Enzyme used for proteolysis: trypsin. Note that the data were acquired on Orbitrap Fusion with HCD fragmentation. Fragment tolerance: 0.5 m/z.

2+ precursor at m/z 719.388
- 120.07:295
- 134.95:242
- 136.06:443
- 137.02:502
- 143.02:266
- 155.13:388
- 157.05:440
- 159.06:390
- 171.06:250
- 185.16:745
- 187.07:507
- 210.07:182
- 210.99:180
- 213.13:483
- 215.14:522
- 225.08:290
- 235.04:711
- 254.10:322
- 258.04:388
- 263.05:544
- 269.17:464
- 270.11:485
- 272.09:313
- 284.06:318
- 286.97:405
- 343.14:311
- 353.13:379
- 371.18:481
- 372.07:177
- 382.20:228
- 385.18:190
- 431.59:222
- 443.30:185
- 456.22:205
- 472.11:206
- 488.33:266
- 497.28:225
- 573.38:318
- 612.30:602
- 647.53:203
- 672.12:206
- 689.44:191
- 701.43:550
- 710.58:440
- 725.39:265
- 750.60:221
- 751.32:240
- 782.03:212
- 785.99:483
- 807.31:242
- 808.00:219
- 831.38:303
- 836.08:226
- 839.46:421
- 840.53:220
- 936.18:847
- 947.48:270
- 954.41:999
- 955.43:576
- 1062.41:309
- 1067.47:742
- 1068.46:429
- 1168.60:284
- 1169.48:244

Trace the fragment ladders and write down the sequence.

A precursor at m/z 719.388 with charge 2+ means a neutral mass of 1436.761 Da.

The y series is read from the C-terminus and starts from water plus a proton (19.018):
y? 155.13: +136.11 = a gap (residues unknown)
y? 269.17: +114.04 = N
y? 382.20: +113.03 = L/I
y? 497.28: +115.08 = D
y? 612.30: +115.02 = D
y? 725.39: +113.09 = L/I
y? 839.46: +114.07 = N
y? 954.41: +114.95 = D
y? 1067.47: +113.06 = L/I
y? 1168.60: +101.13 = T
The whole peptide (MH+) lies 269.17 above the last y ion, matching a gap (could be L/I + R, in either order)

b ions, from the N-terminus, starting at a proton (1.007):
b? 157.05: +156.04 = a gap (could be R, or G + V, in either order)
b? 270.11: +113.06 = L/I
b? 371.18: +101.07 = T

The steps fix <156.04>LTLDNLDDLN<136.11>, where a mass stands for residues that they leave open. Each L may be isoleucine.

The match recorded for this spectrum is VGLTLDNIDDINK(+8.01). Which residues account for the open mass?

Gap 156.04 -> VG (156.090)
Gap 136.11 -> K(+8.01) (136.109)
Its calculated mass is 1436.760 Da, and the precursor gives 1436.761.

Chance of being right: 0.99
What each peak is:
mz,ion
137.02,y1-H2O
155.13,y1
157.05,b2
269.17,y2
270.11,b3
353.13,b4-H2O
371.18,b4
382.20,y3
456.22,a5
497.28,y4
612.30,y5
710.58,prec-H2O++
725.39,y6
839.46,y7
840.53,y7 iso1
954.41,y8
955.43,y8 iso1
1067.47,y9
1068.46,y9 iso1
1168.60,y10